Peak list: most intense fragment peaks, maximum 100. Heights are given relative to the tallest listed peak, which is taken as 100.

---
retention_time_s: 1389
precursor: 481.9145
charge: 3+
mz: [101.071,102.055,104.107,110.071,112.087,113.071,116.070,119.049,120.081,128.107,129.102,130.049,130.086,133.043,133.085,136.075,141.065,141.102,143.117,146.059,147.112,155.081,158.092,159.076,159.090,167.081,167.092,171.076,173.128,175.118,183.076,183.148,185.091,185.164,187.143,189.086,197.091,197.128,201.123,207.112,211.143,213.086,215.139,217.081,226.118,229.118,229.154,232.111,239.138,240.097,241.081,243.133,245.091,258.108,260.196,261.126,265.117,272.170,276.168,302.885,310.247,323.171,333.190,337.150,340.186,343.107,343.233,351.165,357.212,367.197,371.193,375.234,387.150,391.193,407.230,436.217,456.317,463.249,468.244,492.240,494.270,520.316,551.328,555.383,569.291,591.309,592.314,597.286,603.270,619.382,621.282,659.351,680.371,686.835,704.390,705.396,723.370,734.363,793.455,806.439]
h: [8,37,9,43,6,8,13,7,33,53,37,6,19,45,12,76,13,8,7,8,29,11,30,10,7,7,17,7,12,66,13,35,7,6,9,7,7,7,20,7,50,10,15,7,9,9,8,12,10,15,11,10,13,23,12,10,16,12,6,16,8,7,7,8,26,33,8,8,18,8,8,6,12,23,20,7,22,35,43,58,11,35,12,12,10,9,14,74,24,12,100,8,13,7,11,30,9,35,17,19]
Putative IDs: {"(+26)-LAEQELIETSER": 0.90}
PTMs: an acetaldehyde adduct on the N-terminus | Theoretical neutral mass: 1442.7253 Da | Precursor error: -2.5 ppm | Matched intensity: 35% | Bonds covered: 9 of 11 | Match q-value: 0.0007 | Observed mass: 1442.722 Da
Marked peaks: 175.118 [y1], 391.193 [y3], 492.240 [y4], 621.282 [y5], 734.363 [y6], 211.143 [b2], 340.186 [b3], 468.244 [b4], 597.286 [b5], 158.092 [y1-NH3], 603.270 [y5-H2O], 183.148 [a2], 569.291 [a5], 371.193 [int(QEL)], 387.150 [int(EQE)], 101.071 [immonium Q], 102.055 [immonium E], 112.087 [immonium R-NH3]

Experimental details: The sample comes from Mus musculus. Recorded for this sample: genotype: wild type; treatment: anti-MCCA antibody pull-down. The enzyme used for digestion was trypsin. Mass spectrometer Q Exactive, fragmentation HCD.